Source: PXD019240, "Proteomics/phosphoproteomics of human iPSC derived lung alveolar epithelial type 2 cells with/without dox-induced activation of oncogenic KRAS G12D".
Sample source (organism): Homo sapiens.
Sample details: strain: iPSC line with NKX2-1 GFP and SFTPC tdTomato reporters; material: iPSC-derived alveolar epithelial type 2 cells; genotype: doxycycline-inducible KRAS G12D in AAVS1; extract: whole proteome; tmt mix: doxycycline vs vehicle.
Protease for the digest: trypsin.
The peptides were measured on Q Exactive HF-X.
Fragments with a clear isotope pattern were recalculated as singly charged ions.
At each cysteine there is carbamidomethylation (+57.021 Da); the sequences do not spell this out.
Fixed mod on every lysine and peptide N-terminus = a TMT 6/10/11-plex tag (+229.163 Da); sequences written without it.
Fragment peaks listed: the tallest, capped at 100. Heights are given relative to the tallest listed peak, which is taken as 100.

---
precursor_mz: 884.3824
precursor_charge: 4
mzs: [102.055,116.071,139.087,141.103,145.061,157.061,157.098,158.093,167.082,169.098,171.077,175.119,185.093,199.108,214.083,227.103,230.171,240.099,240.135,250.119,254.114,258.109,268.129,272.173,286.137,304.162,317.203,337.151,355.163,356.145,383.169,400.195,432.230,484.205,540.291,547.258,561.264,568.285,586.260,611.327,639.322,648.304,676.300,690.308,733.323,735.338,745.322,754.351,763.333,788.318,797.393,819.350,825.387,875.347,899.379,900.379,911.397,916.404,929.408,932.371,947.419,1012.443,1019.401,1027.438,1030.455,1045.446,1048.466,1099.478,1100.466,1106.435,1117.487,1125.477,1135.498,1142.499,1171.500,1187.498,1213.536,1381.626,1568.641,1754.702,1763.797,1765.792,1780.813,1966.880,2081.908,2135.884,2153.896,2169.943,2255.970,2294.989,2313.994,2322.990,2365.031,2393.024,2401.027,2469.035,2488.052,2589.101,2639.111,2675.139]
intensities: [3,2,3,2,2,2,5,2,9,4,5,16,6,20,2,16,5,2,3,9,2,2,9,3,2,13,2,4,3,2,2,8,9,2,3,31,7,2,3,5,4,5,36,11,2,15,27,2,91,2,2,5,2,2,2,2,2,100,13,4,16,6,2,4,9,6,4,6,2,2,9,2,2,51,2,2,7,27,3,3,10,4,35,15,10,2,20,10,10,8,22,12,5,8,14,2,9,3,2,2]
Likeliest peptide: SDDESPSTSSGSSDADQRDPAAPEPEEQEER
Posterior probability: 0.99
Error: +0.5 ppm
Explained intensity: 81%
Backbone bonds with an ion: 23 of 30
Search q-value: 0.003
Protein: Ubiquitin-conjugating enzyme E2 E3 (UBE2E3, Q969T4)
Protein positions: 8-38
Neutral mass: 3533.500 Da
Order not shown by the fragments: S10-G11, A15-D16, Q17-D19, P20-A21, Q28-E29
Fragment assignments:
102.055  Imm-E
141.103  int(PA-CO)
145.061  int(SG)
157.098  int(SP-CO)
158.093  y1-NH3
167.082  int(SP-H2O)
169.098  int(PA)
175.119  y1
185.093  int(SP)
199.108  int(PE-CO)
227.103  int(PE)
230.171  cleaved tag
240.099  int(EQ-H2O)
240.135  int(PAA)
258.109  int(EQ)
304.162  y2
317.203  b1
355.163  int(DPAA)
356.145  int(EPE)
400.195  int(DQR)
432.230  b2
484.205  int(PEEQ)
547.258  b3
561.264  y4
648.304  a4
676.300  b4
690.308  y5
735.338  a5
745.322  b5-H2O
763.333  b5
819.350  y6
899.379  y7-NH3
900.379  y7-NH3 isotope
916.404  y7
929.408  b7-H2O
947.419  b7
1027.438  y8-H2O
1030.455  b8-H2O
1045.446  y8
1048.466  b8
1117.487  b9-H2O
1125.477  y9-NH3
1135.498  b9
1142.499  y9
1213.536  y10
1381.626  y12
1568.641  b14
1754.702  b16
1763.797  y15-NH3
1780.813  y15
1966.880  y17
2081.908  y18
2135.884  b19-H2O
2153.896  b19
2255.970  y20
2294.989  y21-H2O
2365.031  a22
2393.024  b22
2469.035  y23-H2O
2675.139  y25